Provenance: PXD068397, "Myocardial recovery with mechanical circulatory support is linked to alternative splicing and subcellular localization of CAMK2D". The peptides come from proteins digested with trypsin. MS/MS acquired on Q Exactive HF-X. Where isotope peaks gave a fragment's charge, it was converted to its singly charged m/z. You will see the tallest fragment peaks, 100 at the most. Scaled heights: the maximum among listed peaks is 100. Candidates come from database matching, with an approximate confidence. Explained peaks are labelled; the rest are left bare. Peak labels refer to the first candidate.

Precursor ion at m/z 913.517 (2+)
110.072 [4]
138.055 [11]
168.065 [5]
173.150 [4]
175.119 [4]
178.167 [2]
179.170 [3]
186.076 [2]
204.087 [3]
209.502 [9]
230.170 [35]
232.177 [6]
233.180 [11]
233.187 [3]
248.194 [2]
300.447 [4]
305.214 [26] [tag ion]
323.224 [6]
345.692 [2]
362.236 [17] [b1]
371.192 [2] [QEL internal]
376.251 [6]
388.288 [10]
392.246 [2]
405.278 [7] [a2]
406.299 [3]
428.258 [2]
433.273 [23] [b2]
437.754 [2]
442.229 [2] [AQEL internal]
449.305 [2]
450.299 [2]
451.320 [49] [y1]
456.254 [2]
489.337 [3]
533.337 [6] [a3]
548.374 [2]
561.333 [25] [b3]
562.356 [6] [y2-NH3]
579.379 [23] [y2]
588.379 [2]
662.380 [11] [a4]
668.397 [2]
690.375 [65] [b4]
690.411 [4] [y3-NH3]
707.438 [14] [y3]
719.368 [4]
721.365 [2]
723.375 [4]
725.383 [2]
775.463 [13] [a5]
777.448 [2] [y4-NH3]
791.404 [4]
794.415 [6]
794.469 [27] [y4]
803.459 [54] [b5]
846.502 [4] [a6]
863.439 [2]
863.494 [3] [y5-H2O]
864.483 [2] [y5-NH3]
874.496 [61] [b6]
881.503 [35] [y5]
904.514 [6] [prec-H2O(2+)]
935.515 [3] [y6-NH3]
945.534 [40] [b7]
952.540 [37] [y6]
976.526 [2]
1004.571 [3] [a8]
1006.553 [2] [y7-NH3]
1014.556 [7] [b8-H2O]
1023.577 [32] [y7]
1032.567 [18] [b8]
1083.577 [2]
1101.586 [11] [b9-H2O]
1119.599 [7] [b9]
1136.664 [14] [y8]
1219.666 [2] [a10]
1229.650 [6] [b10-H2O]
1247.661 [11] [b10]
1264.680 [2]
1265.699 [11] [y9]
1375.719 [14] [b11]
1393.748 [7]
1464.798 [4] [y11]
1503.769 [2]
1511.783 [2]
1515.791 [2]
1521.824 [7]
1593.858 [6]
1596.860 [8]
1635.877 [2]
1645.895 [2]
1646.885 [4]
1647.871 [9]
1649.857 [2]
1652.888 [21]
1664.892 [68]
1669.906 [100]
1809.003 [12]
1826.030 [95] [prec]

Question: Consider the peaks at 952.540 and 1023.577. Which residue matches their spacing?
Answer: Delta = 71.037; match: alanine (A) (residue mass 71.037).

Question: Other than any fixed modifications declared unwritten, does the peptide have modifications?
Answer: Yep: a TMTpro tag on the N-terminus and a TMTpro tag on K12.

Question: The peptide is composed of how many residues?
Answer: Residues: 12.

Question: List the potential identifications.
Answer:
#1 [TMTpro]-GAQELAASSQQK[TMTpro], probability 0.99